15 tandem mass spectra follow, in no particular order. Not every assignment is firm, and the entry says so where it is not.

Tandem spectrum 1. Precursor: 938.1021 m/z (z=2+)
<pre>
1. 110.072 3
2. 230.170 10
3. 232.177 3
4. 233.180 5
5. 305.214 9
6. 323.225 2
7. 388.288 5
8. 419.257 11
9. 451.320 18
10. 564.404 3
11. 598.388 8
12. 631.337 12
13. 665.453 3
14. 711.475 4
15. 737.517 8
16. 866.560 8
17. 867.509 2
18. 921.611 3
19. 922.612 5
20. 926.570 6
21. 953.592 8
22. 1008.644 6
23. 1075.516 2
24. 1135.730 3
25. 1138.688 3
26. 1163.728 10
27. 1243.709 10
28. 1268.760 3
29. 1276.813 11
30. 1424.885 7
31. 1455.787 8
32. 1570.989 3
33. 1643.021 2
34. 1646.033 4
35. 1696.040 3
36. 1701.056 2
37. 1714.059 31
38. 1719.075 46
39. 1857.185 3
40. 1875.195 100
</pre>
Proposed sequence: (tmtpro)-K(tmtpro)ESPLLFK(tmtpro) as its M+1 isotope
Conf.: confident, 99%
Labelled peaks: 305.214 [intact tag], 451.320 [y(1)], 598.388 [y(2)], 711.475 [y(3)], 737.517 [b(1)], 866.560 [b(2)], 921.611 [y(5)], 922.612 [y(5) isotope], 953.592 [b(3)], 1008.644 [y(6)], 1135.730 [a(5)], 1163.728 [b(5)], 1276.813 [b(6)]

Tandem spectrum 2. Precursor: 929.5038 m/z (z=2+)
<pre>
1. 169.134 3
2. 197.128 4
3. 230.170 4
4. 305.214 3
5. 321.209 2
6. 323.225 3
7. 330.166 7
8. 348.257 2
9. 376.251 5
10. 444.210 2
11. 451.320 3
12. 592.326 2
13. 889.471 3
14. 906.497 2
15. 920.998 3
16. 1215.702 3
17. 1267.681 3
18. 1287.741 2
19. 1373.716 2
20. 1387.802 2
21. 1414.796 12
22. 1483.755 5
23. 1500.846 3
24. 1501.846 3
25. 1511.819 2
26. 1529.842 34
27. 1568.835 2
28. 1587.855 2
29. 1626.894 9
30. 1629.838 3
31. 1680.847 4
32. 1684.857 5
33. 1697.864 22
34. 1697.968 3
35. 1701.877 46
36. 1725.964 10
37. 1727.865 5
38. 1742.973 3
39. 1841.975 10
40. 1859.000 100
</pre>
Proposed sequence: (tmtpro)-ASEASRPLVAQNPVD
Conf.: probable, 90%
Labelled peaks: 305.214 [intact tag], 330.166 [y(3)], 348.257 [a(1)], 376.251 [b(1)], 444.210 [y(4)], 592.326 [b(3)], 889.471 [b(6)-NH3], 906.497 [b(6)], 920.998 [parent-NH3 2+], 1215.702 [b(9)], 1414.796 [b(11)], 1511.819 [b(12)-NH3]

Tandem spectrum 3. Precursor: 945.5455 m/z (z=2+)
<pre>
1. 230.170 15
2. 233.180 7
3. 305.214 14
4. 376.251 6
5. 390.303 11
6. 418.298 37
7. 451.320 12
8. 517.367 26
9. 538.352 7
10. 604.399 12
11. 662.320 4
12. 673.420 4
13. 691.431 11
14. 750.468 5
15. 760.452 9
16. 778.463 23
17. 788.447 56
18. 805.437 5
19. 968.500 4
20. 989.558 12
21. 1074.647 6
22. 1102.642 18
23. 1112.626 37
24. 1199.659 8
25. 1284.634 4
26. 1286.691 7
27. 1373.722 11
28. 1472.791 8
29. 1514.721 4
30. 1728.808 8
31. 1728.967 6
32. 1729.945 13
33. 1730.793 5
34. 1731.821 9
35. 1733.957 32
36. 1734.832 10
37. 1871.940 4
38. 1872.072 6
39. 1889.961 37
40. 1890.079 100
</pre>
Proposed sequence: not identified

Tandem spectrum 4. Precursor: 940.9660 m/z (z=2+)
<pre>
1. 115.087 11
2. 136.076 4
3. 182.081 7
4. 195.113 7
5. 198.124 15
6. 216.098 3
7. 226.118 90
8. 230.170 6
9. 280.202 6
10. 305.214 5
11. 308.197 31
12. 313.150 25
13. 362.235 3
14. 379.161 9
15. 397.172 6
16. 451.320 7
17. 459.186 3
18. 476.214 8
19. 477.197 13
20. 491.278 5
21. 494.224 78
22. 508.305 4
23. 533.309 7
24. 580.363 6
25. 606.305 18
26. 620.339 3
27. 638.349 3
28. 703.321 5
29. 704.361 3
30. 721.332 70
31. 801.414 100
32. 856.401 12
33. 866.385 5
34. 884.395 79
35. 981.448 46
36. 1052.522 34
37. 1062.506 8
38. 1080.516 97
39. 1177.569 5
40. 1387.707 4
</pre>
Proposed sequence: (tmtpro)-GEDDYPVPPIPQSY
Conf.: confident, 99%
Labelled peaks: 136.076 [imm(Y)], 182.081 [y(1)], 195.113 [int PP], 198.124 [int PQ-CO], 216.098 [int QS], 226.118 [int PQ], 305.214 [intact tag], 308.197 [int PPI], 313.150 [int PQS], 362.235 [b(1)], 379.161 [y(3)-H2O], 397.172 [y(3)], 476.214 [y(4)-H2O], 477.197 [y(4)-NH3], 491.278 [b(2)], 494.224 [y(4)], 533.309 [int PPIPQ], 606.305 [b(3)], 620.339 [int PPIPQS], 703.321 [b(4)-H2O], 704.361 [y(6)], 721.332 [b(4)], 801.414 [y(7)], 856.401 [a(5)], 866.385 [b(5)-H2O], 884.395 [b(5)], 981.448 [b(6)], 1052.522 [a(7)], 1062.506 [b(7)-H2O], 1080.516 [b(7)], 1177.569 [b(8)], 1387.707 [b(10)]

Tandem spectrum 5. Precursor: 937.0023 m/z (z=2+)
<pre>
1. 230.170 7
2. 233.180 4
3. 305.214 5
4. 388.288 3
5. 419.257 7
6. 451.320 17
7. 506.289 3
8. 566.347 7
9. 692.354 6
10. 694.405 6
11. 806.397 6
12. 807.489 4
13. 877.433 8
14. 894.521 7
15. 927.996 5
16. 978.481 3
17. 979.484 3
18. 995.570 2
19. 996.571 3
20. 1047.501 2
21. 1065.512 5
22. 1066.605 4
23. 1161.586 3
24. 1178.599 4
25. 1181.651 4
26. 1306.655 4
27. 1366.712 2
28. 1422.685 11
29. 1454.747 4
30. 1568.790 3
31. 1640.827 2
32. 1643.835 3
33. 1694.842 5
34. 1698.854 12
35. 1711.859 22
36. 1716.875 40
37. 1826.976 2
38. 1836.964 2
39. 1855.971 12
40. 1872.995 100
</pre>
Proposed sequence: (tmtpro)-NSGENATSLQDK(tmtpro) as its M+1 isotope
Conf.: confident, 99%
Labelled peaks: 305.214 [intact tag], 419.257 [b(1)], 451.320 [y(1)], 506.289 [b(2)], 566.347 [y(2)], 692.354 [b(4)], 694.405 [y(3)], 806.397 [b(5)], 807.489 [y(4)], 877.433 [b(6)], 894.521 [y(5)], 927.996 [parent-NH3 2+], 978.481 [b(7)], 979.484 [b(7) isotope], 995.570 [y(6)], 996.571 [y(6) isotope], 1047.501 [b(8)-H2O], 1065.512 [b(8)], 1066.605 [y(7)], 1178.599 [b(9)], 1306.655 [b(10)], 1366.712 [y(10)]

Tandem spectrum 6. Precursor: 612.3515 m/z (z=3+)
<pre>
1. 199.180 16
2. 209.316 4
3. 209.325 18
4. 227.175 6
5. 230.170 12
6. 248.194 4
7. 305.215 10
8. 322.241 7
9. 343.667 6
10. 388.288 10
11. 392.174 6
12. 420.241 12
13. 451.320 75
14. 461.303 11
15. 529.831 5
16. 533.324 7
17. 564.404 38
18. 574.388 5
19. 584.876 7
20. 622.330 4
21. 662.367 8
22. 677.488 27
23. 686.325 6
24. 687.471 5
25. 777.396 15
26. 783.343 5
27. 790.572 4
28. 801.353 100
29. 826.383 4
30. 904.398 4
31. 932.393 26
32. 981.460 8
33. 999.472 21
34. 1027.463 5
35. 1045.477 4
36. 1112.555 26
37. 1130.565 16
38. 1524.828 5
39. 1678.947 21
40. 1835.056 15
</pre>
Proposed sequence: (tmtpro)-DLEDMLILIK(tmtpro) and an aluminium ion in place of three protons (+23.958 Da), position not fixed by the fragments
Conf.: probable, 90%
Labelled peaks: 199.180 [int LI-CO], 227.175 [int LI], 305.215 [intact tag], 420.241 [b(1)], 451.320 [y(1)], 533.324 [b(2)], 564.404 [y(2)], 677.488 [y(3)], 686.325 [b(3)], 783.343 [b(4)-H2O], 790.572 [y(4)], 801.353 [b(4)], 904.398 [a(5)], 932.393 [b(5)], 1027.463 [b(6)-H2O], 1045.477 [b(6)]

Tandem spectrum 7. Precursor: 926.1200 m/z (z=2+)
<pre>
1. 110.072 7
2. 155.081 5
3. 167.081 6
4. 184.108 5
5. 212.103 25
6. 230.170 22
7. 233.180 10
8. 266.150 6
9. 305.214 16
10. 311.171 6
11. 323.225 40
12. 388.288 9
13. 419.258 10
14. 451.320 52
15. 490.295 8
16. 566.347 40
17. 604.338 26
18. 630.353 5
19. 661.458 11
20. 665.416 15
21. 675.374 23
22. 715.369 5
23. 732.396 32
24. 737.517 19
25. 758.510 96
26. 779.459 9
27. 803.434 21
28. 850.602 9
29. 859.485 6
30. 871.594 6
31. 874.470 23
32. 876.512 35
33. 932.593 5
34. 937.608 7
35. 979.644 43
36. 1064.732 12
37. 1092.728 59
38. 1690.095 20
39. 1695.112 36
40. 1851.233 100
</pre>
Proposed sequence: (tmtpro)-K(tmtpro)IEIPPIK(tmtpro) as its M+1 isotope
Conf.: confident, 99%
Labelled peaks: 305.214 [intact tag], 451.320 [y(1)], 661.458 [y(3)], 737.517 [b(1)], 758.510 [y(4)], 850.602 [b(2)], 871.594 [y(5)], 979.644 [b(3)], 1064.732 [a(4)], 1092.728 [b(4)]

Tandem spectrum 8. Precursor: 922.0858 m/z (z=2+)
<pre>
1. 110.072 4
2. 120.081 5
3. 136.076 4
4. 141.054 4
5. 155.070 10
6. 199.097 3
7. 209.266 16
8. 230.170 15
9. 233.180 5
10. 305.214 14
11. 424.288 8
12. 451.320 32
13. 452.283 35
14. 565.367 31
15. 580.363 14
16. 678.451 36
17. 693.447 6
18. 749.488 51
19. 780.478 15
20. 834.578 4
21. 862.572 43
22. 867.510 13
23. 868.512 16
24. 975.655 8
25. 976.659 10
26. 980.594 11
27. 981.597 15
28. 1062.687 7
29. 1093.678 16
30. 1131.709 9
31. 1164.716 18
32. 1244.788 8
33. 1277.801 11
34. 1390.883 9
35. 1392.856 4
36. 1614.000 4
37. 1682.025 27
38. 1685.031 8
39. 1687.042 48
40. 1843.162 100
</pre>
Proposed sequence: (tmtpro)-FLLAIISSLEK(tmtpro) as its M+1 isotope
Conf.: confident, 99%
Labelled peaks: 120.081 [imm(F)], 305.214 [intact tag], 424.288 [a(1)], 451.320 [y(1)], 452.283 [b(1)], 565.367 [b(2)], 580.363 [y(2)], 678.451 [b(3)], 693.447 [y(3)], 749.488 [b(4)], 780.478 [y(4)], 834.578 [a(5)], 862.572 [b(5)], 867.510 [y(5)], 868.512 [y(5) isotope], 975.655 [b(6)], 976.659 [b(6) isotope], 980.594 [y(6)], 981.597 [y(6) isotope], 1062.687 [b(7)], 1093.678 [y(7)], 1131.709 [b(8)-H2O], 1164.716 [y(8)], 1244.788 [b(9)-H2O], 1277.801 [y(9)], 1390.883 [y(10)]

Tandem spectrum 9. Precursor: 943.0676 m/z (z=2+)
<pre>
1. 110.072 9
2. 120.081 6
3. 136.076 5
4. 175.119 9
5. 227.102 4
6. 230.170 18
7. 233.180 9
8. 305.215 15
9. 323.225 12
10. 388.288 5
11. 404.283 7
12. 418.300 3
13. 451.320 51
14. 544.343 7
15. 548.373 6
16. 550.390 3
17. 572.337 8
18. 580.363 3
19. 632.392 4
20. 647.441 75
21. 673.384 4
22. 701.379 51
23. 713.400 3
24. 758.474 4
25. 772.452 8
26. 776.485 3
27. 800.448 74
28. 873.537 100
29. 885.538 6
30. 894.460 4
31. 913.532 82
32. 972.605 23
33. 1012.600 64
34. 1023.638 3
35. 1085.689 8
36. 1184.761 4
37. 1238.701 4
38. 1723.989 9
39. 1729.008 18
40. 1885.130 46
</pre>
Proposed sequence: (tmtpro)-D(-h2o)GLEVIVPEPVK(tmtpro)
Conf.: probable, 85%
Also possible: another sequence or form, unlikely, 15%
Labelled peaks: 227.102 [int PE], 305.215 [intact tag], 451.320 [y(1)], 544.343 [a(3)], 550.390 [y(2)], 572.337 [b(3)], 647.441 [y(3)], 673.384 [a(4)], 701.379 [b(4)], 758.474 [y(4)-H2O], 772.452 [a(5)], 776.485 [y(4)], 800.448 [b(5)], 873.537 [y(5)], 885.538 [a(6)], 913.532 [b(6)], 972.605 [y(6)], 1012.600 [b(7)], 1085.689 [y(7)], 1184.761 [y(8)], 1238.701 [b(9)], 1885.130 [parent]

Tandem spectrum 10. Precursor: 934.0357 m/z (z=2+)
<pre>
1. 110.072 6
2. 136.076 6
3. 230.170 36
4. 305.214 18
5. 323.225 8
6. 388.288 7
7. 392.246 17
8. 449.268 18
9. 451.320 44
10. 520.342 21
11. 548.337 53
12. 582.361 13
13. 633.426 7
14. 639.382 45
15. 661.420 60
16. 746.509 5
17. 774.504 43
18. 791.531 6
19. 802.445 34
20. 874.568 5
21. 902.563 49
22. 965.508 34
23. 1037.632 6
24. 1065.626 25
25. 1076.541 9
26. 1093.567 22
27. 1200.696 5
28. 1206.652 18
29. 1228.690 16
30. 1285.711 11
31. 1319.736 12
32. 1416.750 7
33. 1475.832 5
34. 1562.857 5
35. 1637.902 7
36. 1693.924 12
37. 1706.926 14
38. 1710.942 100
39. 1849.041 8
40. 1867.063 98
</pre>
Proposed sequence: (tmtpro)-SGVLLQYYGMK(tmtpro)
Conf.: confident, 99%
Labelled peaks: 136.076 [imm(Y)], 305.214 [intact tag], 392.246 [b(1)], 449.268 [b(2)], 451.320 [y(1)], 520.342 [a(3)], 548.337 [b(3)], 582.361 [y(2)], 633.426 [a(4)], 639.382 [y(3)], 661.420 [b(4)], 746.509 [a(5)], 774.504 [b(5)], 802.445 [y(4)], 874.568 [a(6)], 902.563 [b(6)], 965.508 [y(5)], 1037.632 [a(7)], 1065.626 [b(7)], 1076.541 [y(6)-NH3], 1093.567 [y(6)], 1200.696 [a(8)], 1206.652 [y(7)], 1228.690 [b(8)], 1285.711 [b(9)], 1319.736 [y(8)], 1416.750 [b(10)], 1475.832 [y(10)], 1867.063 [parent]

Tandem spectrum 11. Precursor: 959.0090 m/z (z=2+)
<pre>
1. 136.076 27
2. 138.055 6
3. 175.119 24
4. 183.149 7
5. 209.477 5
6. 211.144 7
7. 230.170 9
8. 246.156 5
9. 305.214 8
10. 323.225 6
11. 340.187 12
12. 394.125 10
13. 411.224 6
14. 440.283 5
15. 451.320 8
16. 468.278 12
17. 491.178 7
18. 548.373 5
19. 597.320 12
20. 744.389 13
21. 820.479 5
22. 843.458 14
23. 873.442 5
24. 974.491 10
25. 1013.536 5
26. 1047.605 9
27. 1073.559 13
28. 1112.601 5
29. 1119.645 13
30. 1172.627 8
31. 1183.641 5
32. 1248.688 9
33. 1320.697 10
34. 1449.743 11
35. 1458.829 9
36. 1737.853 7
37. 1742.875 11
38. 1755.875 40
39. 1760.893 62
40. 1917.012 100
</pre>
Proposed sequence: (tmtpro)-YEFVVTSGSPLAADR as its M+1 isotope
Conf.: confident, 99%
Labelled peaks: 136.076 [imm(Y)], 175.119 [y(1)], 305.214 [intact tag], 440.283 [a(1)], 468.278 [b(1)], 597.320 [b(2)], 744.389 [b(3)], 843.458 [b(4)], 873.442 [y(9)], 974.491 [y(10)], 1073.559 [y(11)], 1112.601 [b(7)-H2O], 1172.627 [y(12)]

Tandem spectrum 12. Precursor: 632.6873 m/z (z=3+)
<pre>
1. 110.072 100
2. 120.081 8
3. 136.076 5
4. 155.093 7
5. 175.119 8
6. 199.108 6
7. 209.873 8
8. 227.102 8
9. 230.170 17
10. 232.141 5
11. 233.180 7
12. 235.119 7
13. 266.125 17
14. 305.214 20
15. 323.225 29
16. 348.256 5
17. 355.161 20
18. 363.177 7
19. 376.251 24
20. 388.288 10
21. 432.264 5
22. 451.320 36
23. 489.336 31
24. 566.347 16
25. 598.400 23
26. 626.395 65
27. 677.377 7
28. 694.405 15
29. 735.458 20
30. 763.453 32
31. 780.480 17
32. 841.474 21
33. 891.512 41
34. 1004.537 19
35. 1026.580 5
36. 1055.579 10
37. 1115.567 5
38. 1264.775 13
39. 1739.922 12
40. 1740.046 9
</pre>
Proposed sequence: (tmtpro)-ALHHQYFQDK(tmtpro) as its M+1 isotope
Conf.: confident, 99%
Labelled peaks: 110.072 [imm(H)], 120.081 [imm(F)], 136.076 [imm(Y)], 266.125 [int HQ], 305.214 [intact tag], 348.256 [a(1)], 376.251 [b(1)], 451.320 [y(1)], 489.336 [b(2)], 566.347 [y(2)], 598.400 [a(3)], 626.395 [b(3)], 677.377 [y(3)-NH3], 694.405 [y(3)], 735.458 [a(4)], 763.453 [b(4)], 841.474 [y(4)], 891.512 [b(5)], 1004.537 [y(5)], 1115.567 [y(6)-NH3]

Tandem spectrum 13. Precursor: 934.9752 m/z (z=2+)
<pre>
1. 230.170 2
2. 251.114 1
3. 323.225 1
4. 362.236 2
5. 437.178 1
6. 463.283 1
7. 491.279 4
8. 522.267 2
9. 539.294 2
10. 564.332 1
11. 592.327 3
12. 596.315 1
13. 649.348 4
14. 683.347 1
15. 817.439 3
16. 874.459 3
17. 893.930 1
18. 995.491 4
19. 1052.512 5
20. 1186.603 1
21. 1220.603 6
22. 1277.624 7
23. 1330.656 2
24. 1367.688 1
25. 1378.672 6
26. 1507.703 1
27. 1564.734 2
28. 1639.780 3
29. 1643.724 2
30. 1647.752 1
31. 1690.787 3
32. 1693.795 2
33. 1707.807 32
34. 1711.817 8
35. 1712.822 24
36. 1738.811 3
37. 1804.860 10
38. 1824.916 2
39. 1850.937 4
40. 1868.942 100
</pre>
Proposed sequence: (tmtpro)-GETGPAGPSGASGPP(ox)GPR
Conf.: likely, 65%
Also possible: another sequence or form, unlikely, 35%
Labelled peaks: 362.236 [b(1)], 463.283 [a(2)], 491.279 [b(2)], 522.267 [y(5)-NH3], 539.294 [y(5)], 564.332 [a(3)], 592.327 [b(3)], 596.315 [y(6)], 649.348 [b(4)], 683.347 [y(7)], 817.439 [b(6)], 874.459 [b(7)], 995.491 [y(11)], 1052.512 [y(12)], 1186.603 [b(11)], 1220.603 [y(14)], 1277.624 [y(15)], 1330.656 [b(13)], 1378.672 [y(16)], 1507.703 [y(17)], 1868.942 [parent]

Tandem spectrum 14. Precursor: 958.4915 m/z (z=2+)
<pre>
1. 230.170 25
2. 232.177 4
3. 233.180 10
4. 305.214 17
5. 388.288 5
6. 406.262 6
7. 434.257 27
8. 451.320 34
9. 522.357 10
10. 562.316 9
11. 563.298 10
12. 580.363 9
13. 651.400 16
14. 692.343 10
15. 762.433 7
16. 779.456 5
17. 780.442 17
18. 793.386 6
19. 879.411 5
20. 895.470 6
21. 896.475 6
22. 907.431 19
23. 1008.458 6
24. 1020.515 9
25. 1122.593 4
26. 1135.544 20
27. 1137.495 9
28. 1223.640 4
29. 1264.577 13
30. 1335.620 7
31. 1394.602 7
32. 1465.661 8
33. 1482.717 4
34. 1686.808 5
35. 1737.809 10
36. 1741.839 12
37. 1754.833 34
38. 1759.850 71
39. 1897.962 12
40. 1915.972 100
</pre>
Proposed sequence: (tmtpro)-EEETNIDEAEK(tmtpro) as its M+1 isotope
Conf.: confident, 99%
Labelled peaks: 305.214 [intact tag], 406.262 [a(1)], 434.257 [b(1)], 451.320 [y(1)], 563.298 [b(2)], 580.363 [y(2)], 651.400 [y(3)], 692.343 [b(3)], 762.433 [y(4)-H2O], 780.442 [y(4)], 793.386 [b(4)], 895.470 [y(5)], 896.475 [y(5) isotope], 907.431 [b(5)], 1020.515 [b(6)], 1122.593 [y(7)], 1135.544 [b(7)], 1223.640 [y(8)], 1264.577 [b(8)], 1335.620 [b(9)]

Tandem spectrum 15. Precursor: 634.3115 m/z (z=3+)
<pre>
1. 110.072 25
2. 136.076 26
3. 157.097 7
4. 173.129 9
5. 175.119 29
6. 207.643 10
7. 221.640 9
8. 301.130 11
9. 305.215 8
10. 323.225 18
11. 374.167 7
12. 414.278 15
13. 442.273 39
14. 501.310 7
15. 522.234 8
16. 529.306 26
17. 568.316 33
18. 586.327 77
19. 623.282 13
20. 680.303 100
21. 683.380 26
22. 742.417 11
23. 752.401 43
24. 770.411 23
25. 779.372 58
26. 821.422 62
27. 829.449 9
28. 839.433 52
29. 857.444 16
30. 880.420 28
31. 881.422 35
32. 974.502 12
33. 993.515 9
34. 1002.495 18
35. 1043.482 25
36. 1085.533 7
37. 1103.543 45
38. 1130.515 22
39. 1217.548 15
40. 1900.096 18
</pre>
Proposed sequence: (tmtpro)-HSGPSSYTVGTMSER as its M+1 isotope
Conf.: confident, 99%
Labelled peaks: 110.072 [imm(H)], 136.076 [imm(Y)], 157.097 [int VG], 175.119 [y(1)], 221.640 [b(1) 2+], 305.215 [intact tag], 374.167 [y(3)-NH3], 414.278 [a(1)], 442.273 [b(1)], 501.310 [a(2)], 522.234 [y(4)], 529.306 [b(2)], 568.316 [b(3)-H2O], 586.327 [b(3)], 623.282 [y(5)], 680.303 [y(6)], 683.380 [b(4)], 742.417 [a(5)], 752.401 [b(5)-H2O], 770.411 [b(5)], 779.372 [y(7)], 829.449 [a(6)], 839.433 [b(6)-H2O], 857.444 [b(6)], 880.420 [y(8)], 881.422 [y(8) isotope], 1002.495 [b(7)-H2O], 1043.482 [y(9)], 1103.543 [b(8)-H2O], 1130.515 [y(10)], 1217.548 [y(11)]

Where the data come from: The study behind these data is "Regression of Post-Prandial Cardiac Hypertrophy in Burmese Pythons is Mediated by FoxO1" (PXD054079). The sample originates from Python bivittatus. The protease used was trypsin. Measurements were performed with Q Exactive HF-X as the instrument. Multiply charged fragments may be listed at their singly charged m/z, since the data were charge-deconvoluted.